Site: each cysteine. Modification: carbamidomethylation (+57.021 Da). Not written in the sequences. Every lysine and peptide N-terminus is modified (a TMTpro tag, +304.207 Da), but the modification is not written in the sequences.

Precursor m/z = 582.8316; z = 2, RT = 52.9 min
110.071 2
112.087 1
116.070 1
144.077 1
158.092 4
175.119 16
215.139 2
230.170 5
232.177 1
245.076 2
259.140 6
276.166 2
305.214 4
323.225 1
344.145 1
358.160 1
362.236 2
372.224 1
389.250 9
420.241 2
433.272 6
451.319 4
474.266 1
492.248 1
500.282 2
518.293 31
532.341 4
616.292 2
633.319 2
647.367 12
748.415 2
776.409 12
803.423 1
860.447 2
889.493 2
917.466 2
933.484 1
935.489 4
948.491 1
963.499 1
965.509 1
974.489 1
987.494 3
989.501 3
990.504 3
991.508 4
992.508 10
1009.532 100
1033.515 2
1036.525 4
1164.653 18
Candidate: GAVDELTR, probability 0.99
Modified residues: only the fixed ones
Chemical formula: C43[13C]7H86N12[15N]2O17
Theoretical neutral mass: 1163.6471 Da
Precursor mass error: +1.3 ppm
Share of listed intensity explained: 46%
Bond coverage: 7 of 7
Species: Mus musculus
Precursor neutral mass: 1163.649 Da
Peak identities: 175.12 [y1] | 276.17 [y2] | 389.25 [y3] | 518.29 [y4] | 633.32 [y5] | 803.42 [y7] | 362.24 [b1] | 433.27 [b2] | 532.34 [b3] | 647.37 [b4] | 776.41 [b5] | 889.49 [b6] | 158.09 [y1-NH3] | 259.14 [y2-NH3] | 372.22 [y3-NH3] | 500.28 [y4-H2O] | 616.29 [y5-NH3] | 748.42 [a5] | 1164.65 [precursor] | 344.15 [internal VDE] | 358.16 [internal DEL] | 112.09 [immonium R-NH3] | 305.21 [tag ion]

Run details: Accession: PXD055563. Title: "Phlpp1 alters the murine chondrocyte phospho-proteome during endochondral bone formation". In terms of species, the sample is from Mus musculus. Recorded for this sample: material: chondrocytes; extract: total protein (unenriched); fraction: 05. Proteolytic enzyme: trypsin. The measurements were made on Orbitrap Fusion Lumos.